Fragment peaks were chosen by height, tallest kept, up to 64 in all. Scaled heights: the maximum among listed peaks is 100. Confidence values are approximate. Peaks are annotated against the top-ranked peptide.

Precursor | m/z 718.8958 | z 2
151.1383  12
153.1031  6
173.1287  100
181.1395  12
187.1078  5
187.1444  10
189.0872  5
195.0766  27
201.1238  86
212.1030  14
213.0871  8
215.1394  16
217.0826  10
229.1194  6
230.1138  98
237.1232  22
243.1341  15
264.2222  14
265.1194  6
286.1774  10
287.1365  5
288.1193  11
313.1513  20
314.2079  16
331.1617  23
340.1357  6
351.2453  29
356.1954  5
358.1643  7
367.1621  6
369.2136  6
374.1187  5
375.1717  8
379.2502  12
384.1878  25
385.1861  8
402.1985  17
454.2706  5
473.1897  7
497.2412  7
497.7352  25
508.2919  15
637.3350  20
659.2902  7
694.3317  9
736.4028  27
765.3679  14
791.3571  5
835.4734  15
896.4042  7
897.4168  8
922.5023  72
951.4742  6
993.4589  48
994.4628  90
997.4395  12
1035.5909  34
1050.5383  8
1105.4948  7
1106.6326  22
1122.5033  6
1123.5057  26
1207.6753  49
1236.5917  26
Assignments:
| m/z | ion |
|---|---|
| 151.1383 | y1 |
| 264.2222 | y2 |
| 379.2502 | y3 |
| 508.2919 | y4 |
| 637.3350 | y5 |
| 736.4028 | y6 |
| 835.4734 | y7 |
| 922.5023 | y8 |
| 1035.5909 | y9 |
| 1106.6326 | y10 |
| 1207.6753 | y11 |
| 230.1138 | b2 |
| 331.1617 | b3 |
| 402.1985 | b4 |
| 212.1030 | b2-18 |
| 213.0871 | b2-17 |
| 313.1513 | b3-18 |
| 384.1878 | b4-18 |
| 286.1774 | int(TAI) |
| 358.1643 | int(VEE) |
| 374.1187 | int(EED) |
| 473.1897 | int(VEED) |
Suggested sequence: TQTAISVVEEDLK(+4)
P(correct): 99%
Also possible: none found
Modifications: a SILAC label on K13 | Elemental formula: C61H101[2H]4N15O24 | Calculated mass: 1435.7708 Da | Error: +4.3 ppm | Bond coverage: 11 of 12 | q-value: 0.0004 | Protein match: Transport and Golgi organization protein 1 homolog (MIA3, Q5JRA6) | Organism: Homo sapiens

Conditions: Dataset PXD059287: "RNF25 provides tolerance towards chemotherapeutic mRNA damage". Sample from Homo sapiens. Sample details: strain: HAP1; material: cells; dose: 5 µM; time: 4 hours; extract: diGly (ubiquitin remnant) peptide enrichment. Proteolysis was carried out with trypsin. MS/MS on Q Exactive Plus, fragmentation by HCD.